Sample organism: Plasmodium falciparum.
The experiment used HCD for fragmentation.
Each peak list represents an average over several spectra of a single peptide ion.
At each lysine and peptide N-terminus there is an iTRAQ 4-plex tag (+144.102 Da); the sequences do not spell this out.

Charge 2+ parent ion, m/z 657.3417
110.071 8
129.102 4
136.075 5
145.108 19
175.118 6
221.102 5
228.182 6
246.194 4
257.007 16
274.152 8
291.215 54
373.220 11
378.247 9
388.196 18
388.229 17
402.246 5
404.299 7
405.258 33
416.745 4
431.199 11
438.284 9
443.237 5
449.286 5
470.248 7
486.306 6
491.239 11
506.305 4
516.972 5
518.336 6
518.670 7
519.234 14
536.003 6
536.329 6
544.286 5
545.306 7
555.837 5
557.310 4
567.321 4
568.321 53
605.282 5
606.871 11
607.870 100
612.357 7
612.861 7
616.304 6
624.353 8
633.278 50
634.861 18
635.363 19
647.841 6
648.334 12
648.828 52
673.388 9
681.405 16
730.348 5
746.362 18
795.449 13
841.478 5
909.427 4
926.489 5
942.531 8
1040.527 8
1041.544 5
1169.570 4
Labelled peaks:
immonium Y 136.08
tag ion 145.11
b(1) 274.15
y(1) 291.22
b(2) 388.20
y(2)-NH3 388.23
y(2) 405.26
a(3) 491.24
b(3) 519.23
y(3) 568.32
a(4) 605.28
b(4) 633.28
precursor-H2O++ 648.33
precursor-NH3++ 648.83
y(4) 681.41
b(5) 746.36
y(5) 795.45
b(6) 909.43
y(6) 926.49
y(7) 1040.53
y(7) M+1 1041.54
What it could be:
  ENMNIYNK 0.99
Modifications: only the fixed ones
Calculated monoisotopic mass: 1312.6689 Da
Bonds covered: 7 of 7